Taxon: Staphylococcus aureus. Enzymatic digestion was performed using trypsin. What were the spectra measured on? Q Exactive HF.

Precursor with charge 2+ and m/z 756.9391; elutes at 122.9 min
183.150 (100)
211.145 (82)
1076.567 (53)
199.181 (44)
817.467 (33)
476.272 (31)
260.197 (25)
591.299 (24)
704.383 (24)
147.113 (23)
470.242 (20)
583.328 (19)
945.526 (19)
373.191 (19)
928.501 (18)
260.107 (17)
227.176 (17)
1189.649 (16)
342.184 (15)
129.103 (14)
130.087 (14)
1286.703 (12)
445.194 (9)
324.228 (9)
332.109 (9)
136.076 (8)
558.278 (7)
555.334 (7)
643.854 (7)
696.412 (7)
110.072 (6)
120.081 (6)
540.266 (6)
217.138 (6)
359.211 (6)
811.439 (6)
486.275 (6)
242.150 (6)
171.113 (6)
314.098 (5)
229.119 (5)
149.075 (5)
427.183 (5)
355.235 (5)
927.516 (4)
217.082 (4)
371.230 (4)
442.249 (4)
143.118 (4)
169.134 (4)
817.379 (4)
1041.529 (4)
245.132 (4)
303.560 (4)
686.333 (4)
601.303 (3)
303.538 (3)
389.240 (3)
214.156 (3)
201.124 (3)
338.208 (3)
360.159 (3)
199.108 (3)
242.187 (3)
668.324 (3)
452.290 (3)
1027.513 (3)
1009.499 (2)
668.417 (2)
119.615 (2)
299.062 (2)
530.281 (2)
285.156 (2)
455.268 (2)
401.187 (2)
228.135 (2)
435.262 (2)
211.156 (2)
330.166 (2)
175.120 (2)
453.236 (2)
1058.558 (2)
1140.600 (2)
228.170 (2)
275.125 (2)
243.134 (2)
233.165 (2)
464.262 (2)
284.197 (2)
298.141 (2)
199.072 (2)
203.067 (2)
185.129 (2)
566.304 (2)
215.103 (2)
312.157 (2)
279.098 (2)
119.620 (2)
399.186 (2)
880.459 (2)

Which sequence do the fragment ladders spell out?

The 2+ precursor ion, m/z 756.9391, has neutral mass 1511.864 Da.

Here is the y series, read from the C-terminus and starting from water plus a proton (19.018):
y1 147.113: +128.095 = K
y2 260.197: +113.084 = L/I
y3 389.240: +129.043 = E
y4 476.272: +87.032 = S
y5 591.299: +115.027 = D
y6 704.383: +113.084 = L/I
y7 817.467: +113.084 = L/I
y8 945.526: +128.059 = Q
y9 1076.567: +131.041 = M
y10 1189.649: +113.082 = L/I
y11 1286.703: +97.054 = P
The whole peptide (MH+) lies 226.17 above the last y ion, matching maybe L/I + L/I

We read the b series from the N-terminus, starting from a proton (1.007):
b2 227.176: +226.169 = maybe L/I + L/I
b3 324.228: +97.052 = P
b(n) 696.412: +372.184 = an unassigned stretch

The steps fix <226.169>PLMQLLDSELK, where a mass stands for residues that they leave open. L = Leu or Ile.

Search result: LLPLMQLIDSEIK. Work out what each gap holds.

Gap 226.169 -> LL (226.168)
The whole peptide comes to 1511.863 Da, against 1511.864 measured.

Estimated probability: 99%
Fragment ions: int LP-CO 183.150; int LP 211.145; y9+ 1076.567; a2+ 199.181; y7+ 817.467; y4+ 476.272; y2+ 260.197; y5+ 591.299; y6+ 704.383; y1+ 147.113; int PLMQ 470.242; int PLMQL 583.328; y8+ 945.526; int LMQ 373.191; y8-NH3+ 928.501; int MQ 260.107; b2+ 227.176; y10+ 1189.649; int PLM 342.184; y1-H2O+ 129.103; y1-NH3+ 130.087; y11+ 1286.703; int IDSE 445.194; b3+ 324.228; int DSE 332.109; y11++ 643.854; b6+ 696.412; int LM-CO 217.138; int LMQL 486.275; int QL 242.150; int DSE-H2O 314.098; int ID 229.119; int QLI 355.235; y8-H2O+ 927.516; int SE 217.082; y3-H2O+ 371.230; int LM 245.132; y3+ 389.240; int QL-CO 214.156; int ID-CO 201.124; y2-H2O+ 242.187; a6+ 668.417; int LPLM 455.268; int SEI 330.166; y9-H2O+ 1058.558; int EI 243.134; y8-H2O++ 464.262; int SE-H2O 199.072; int DS 203.067; int SEI-H2O 312.157